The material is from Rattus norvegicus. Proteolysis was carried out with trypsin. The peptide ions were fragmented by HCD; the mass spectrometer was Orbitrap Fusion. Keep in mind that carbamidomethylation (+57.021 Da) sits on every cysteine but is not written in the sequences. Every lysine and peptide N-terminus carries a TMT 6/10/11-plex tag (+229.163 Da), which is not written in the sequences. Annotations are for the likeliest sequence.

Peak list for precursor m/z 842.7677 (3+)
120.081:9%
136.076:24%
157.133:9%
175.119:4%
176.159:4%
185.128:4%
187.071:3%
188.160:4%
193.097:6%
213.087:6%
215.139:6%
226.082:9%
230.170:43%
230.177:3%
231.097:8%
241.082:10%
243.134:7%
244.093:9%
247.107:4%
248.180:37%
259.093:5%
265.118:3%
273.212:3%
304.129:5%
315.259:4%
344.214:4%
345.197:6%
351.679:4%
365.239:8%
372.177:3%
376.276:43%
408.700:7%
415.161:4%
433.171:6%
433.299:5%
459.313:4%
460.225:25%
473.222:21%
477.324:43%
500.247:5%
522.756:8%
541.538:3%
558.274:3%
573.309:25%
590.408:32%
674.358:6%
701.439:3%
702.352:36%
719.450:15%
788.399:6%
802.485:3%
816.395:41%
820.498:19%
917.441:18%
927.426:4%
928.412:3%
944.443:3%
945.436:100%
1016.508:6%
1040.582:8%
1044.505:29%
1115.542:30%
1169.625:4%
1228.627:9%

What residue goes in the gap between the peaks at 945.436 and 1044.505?
The gap equals 99.069 and corresponds to valine (V), which has a residue mass of 99.068.

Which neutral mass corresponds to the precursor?
It comes to 2525.281 Da, via (m/z − 1.00728) × 3.

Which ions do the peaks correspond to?
ion	m/z
y1 +K	376.276
y2 +T	477.324
y3 +L	590.408
y4 +E	719.450
y5 +T	820.498
y7 +GY	1040.582
y8 +E	1169.625
b1 +D	345.197
b2 +D	460.225
b3 +L	573.309
b4 +E	702.352
b5 +N	816.395
b6 +E	945.436
b7 +V	1044.505
b8 +A	1115.542
b9 +L	1228.627
y2-H2O	459.313
y4-H2O	701.439
y5-H2O	802.485
b6-H2O	927.426
b6-NH3	928.412
a4	674.358
a5	788.399
a6	917.441
a7	1016.508
internal AL-CO	157.133
internal AL	185.128
internal EG	187.071
internal TE-H2O	213.087
internal LT	215.139
internal EN-H2O	226.082
internal TE	231.097
internal EE-H2O	241.082
internal LE	243.134
internal EN	244.093
internal YT-H2O	247.107
internal EE	259.093
internal YT	265.118
internal LEE	372.177
imm. Y	136.076
tag ion	230.170

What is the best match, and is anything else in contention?
DDLENEVALEEGYTELTK
ID confidence: very high

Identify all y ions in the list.
y1, y2, y3, y4, y5, y7 and y8.

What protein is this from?
Proenkephalin-B (Pdyn, A6HQ68), residues 81 to 98.

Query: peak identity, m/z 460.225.
The ion observed at m/z 460.225 is b2. It represents the first 2 residues (DD), charge 1+.